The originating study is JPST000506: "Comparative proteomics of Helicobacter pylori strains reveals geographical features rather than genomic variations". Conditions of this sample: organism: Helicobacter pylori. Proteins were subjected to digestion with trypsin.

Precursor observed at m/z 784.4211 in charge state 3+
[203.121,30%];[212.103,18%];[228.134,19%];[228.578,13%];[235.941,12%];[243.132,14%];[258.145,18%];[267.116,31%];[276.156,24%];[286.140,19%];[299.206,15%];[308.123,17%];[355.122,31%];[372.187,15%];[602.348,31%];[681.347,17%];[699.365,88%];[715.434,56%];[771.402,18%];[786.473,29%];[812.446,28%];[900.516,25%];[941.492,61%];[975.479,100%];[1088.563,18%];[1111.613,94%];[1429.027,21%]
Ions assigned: y2 +EK (276.156), y5 +NVL (602.348), y6 +L (715.434), y7 +A (786.473), y8 +N (900.516), y10 +PN (1111.613), b2 +[Carbamidomethyl]-IK (299.206), b6 (699.365), b7 +I (812.446), b8 +E (941.492), y2-H2O (258.145), b6-H2O (681.347), int. PN (212.103), int. LN (228.134), int. IE (243.132), int. GDL (286.140)
Peptide candidates:
- [Carbamidomethyl]-IKDGDLIELDAPNNALNVLEK - 65%
- IK[Carbamidomethyl]DGDLIELDAPNNALNVLEK - 10%